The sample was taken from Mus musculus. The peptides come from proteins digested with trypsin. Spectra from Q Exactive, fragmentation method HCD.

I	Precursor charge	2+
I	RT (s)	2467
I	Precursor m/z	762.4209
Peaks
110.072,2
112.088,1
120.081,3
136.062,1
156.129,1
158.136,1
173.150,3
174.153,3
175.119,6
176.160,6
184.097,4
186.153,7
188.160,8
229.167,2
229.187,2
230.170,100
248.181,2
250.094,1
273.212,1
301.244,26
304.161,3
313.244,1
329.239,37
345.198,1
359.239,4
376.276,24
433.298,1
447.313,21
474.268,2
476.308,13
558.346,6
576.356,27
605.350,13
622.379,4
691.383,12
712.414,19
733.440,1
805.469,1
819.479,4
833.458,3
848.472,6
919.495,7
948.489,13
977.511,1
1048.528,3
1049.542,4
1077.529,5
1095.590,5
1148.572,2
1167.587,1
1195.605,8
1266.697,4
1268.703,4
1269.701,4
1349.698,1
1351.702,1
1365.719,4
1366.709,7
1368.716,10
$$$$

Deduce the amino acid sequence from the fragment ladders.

The precursor ion (m/z 762.4209, charge 2+) has a neutral mass of 1522.827 Da.

y series | from C-terminus | start H2O + H+ (19.018):
y1 376.276: +357.258 = K(+229.16)
y2 447.313: +71.037 = A
y3 576.356: +129.043 = E
y4 691.383: +115.027 = D
y(n) 919.495: +228.112 = possibly D + L/I, or E + V, or M + P
y(n) 1048.528: +129.033 = E
y(n) 1195.605: +147.077 = F
Going from the last y ion to the whole peptide (MH+): 328.23 = V with the terminal +229.16

b series, read from the N-terminus, beginning at a proton (1.007):
b1 329.239: +328.232 = V with the terminal +229.16
b2 476.308: +147.069 = F
b3 605.350: +129.042 = E
b(n) 833.458: +228.108 = possibly D + L/I, or E + V, or M + P
b(n) 948.489: +115.031 = D
b(n) 1077.529: +129.040 = E
b(n) 1148.572: +71.043 = A
Step from the final b ion to the whole peptide (MH+ - H2O): 357.25 = K(+229.16)

The steps fix [TMT6plex]-VFE[gap 228.108]DEAK[TMT6plex], where a mass stands for residues that they leave open.

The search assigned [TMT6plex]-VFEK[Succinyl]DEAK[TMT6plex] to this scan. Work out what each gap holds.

- K[Succinyl]: calculated 228.111, observed 228.108
Its calculated mass is 1522.828 Da, and the precursor gives 1522.827.

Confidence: 90%
Fragment assignments:
230.17	intact tag
329.24	b1
576.36	y3
301.24	a1
376.28	y1
447.31	y2
605.35	b3
476.31	b2
948.49	b5
691.38	y4
1195.61	y7
919.50	y5
558.35	y3-18
1077.53	b6
1049.54	a6
1048.53	y6
833.46	b4
120.08	imm(F)
1148.57	b7
805.47	a4